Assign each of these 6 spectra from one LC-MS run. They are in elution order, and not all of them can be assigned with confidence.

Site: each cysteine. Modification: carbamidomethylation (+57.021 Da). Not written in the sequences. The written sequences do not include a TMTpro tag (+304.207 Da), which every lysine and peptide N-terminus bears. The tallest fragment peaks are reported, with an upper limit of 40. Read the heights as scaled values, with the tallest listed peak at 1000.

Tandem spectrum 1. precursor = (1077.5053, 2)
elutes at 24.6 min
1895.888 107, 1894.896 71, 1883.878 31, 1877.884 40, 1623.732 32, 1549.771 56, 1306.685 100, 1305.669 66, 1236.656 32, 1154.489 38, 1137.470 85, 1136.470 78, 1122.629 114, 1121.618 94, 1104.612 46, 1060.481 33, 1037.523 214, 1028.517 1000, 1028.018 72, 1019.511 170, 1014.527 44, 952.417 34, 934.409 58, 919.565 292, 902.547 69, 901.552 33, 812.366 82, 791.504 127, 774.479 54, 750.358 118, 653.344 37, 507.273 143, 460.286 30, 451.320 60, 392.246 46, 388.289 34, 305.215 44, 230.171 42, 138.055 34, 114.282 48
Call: SDQDS(+79.97)DSDQPSRK via the M+1 peak - 98%
Protein match: RNA polymerase-associated protein CTR9 homolog (CTR9, Q6PD62); Protein positions: 1081-1093; Organism: Homo sapiens; Residues whose order the peaks leave open: Q3-D4, S7-D8, P10-R12
Fragment annotation:
y1	451.32
y4	791.50
y5	919.57
y7	1121.62
y8	1236.66
b1	392.25
b2	507.27
b4	750.36
y4-17	774.48
y5-18	901.55
y9-98	1305.67
y9-98^2+	653.34
b6-98	934.41
b8-98	1136.47
prec-98^2+	1028.02
whole tag	305.22
prec-98^2+ isotope	1028.52
y7 isotope	1122.63
b8-98 isotope	1137.47

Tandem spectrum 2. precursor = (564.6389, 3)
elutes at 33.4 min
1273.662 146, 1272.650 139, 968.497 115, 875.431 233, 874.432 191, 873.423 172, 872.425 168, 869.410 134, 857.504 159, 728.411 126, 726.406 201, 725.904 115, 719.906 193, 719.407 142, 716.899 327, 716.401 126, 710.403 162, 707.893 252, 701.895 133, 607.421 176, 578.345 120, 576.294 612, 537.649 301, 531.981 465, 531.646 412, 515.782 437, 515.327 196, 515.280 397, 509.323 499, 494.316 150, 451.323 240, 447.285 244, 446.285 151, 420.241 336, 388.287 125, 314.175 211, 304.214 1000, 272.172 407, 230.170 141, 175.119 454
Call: no reliable match

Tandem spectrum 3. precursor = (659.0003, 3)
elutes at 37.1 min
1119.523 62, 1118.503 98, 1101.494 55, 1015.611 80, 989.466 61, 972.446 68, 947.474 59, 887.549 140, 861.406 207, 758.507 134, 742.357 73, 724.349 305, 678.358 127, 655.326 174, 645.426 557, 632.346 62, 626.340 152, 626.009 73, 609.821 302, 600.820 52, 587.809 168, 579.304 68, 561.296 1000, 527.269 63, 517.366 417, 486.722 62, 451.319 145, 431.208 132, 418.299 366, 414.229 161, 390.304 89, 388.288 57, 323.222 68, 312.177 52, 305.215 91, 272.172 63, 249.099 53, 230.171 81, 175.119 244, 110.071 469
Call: IVQIEQHS(+79.97)GASQHR via the M+1 peak - 99%
Protein match: Intermembrane lipid transfer protein VPS13B (VPS13B, Q7Z7G8); Protein positions: 1805-1818; Organism: Homo sapiens; Residues whose order the peaks leave open: H7-S8, G9-A10, S11-Q12
Fragment annotation:
y1	175.12
y2	312.18
y4	527.27
y6	655.33
b1	418.30
b2	517.37
b3	645.43
b4	758.51
b5	887.55
b6	1015.61
y7-98	724.35
y8-98	861.41
y8-98^2+	431.21
y9-98	989.47
y10-98	1118.50
a1	390.30
prec-98^3+	626.01
imm H	110.07
whole tag	305.22
prec-98^3+ isotope	626.34

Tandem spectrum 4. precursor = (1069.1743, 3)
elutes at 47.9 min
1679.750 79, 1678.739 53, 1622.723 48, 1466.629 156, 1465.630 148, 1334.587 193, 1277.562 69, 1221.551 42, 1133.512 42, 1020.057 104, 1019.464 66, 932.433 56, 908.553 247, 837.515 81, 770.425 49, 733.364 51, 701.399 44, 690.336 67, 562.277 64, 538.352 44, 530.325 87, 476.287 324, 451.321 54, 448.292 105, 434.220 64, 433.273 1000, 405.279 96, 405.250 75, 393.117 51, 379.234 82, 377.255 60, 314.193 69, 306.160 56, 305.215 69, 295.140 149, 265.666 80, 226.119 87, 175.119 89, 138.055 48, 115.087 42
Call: QPPPLAPQS(+79.97)PQGGVMGGSNSNQQQQMR via the M+2 peak - 95%
Protein match: Transcriptional coactivator YAP1 (YAP1, P46937); Protein positions: 281-307; Organism: Homo sapiens; Residues whose order the peaks leave open: P3-L5, P7-Q11, G12-V14, G17-S18, N21-Q22
Fragment annotation:
y1	175.12
y2	306.16
y3	434.22
y4	562.28
y5	690.34
y7	932.43
y8	1019.46
y9	1133.51
y11	1277.56
y12	1334.59
y13	1465.63
y16	1678.74
b1	433.27
b2	530.33
b5	837.52
b6	908.55
a1	405.28
internal PQ	226.12
internal PPLA	379.23
internal PQS(+79.97)	393.12
internal PPPL	405.25
internal PPPLA	476.29
whole tag	305.22
y13 isotope	1466.63
y16 isotope	1679.75

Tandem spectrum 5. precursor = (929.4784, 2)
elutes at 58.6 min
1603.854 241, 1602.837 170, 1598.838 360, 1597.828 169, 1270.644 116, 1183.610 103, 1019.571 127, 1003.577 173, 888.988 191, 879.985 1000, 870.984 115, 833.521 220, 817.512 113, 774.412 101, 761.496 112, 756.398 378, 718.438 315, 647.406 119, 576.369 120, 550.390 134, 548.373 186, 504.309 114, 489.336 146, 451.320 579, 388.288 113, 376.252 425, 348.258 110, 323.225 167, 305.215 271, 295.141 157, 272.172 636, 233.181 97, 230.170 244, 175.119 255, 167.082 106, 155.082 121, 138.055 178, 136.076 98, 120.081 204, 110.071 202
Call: ALSAAVADSLTNS(+79.97)PR via the M+1 peak - 85%; or ALSAAVADS(+79.97)LTNSPR via the M+1 peak - 10%
Localization is not certain.
Protein match: Genetic suppressor element 1 (GSE1, Q14687); Protein positions: 897-911; Organism: Homo sapiens; Residues whose order the peaks leave open: A7-D8, S9-S13
Fragment annotation, assuming the first:
y1	175.12
y2	272.17
b1	376.25
b2	489.34
b3	576.37
b4	647.41
b5	718.44
b6	817.51
b8	1003.58
y7-98	756.40
y12-98	1183.61
y13-98	1270.64
a1	348.26
a3	548.37
prec-98^2+	879.99
whole tag	305.22

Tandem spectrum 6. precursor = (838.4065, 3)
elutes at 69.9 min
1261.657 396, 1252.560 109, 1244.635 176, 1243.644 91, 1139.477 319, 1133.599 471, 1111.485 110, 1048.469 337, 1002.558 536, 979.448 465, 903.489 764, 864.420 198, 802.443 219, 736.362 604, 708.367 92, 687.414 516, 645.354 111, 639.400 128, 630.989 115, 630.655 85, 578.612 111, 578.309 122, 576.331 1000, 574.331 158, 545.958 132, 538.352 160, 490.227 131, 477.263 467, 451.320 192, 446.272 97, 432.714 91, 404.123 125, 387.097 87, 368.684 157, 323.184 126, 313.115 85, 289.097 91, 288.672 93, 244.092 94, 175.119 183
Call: GDVCQDCIQMVTDIQTAVR - 99%
Protein match: Prosaposin (PSAP, P07602); Protein positions: 195-213; Organism: Homo sapiens; Residues whose order the peaks leave open: G1-D2, T16-V18
Fragment annotation:
y1	175.12
y4	446.27
y5	574.33
y6	687.41
y7	802.44
y8	903.49
y9	1002.56
y10	1133.60
y11	1261.66
b2	477.26
b3	576.33
b4	736.36
b5	864.42
b6	979.45
b7	1139.48
b8	1252.56
y11-18	1243.64
y11-17	1244.64
a4	708.37
a7	1111.49
internal QD	244.09
internal CQ	289.10
internal CQD	404.12

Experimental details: The sample originates from Homo sapiens. The sample: strain: HEC-50B; material: cells; time: 12 days culture; extract: phosphopeptides (Fe-NTA enrichment); mixed conditions: wild type and MAPK14 knockout, 2D monolayer and 3D spheroid; fraction: 4. The protease used was trypsin. MS/MS on Orbitrap Exploris 480, fragmentation by HCD.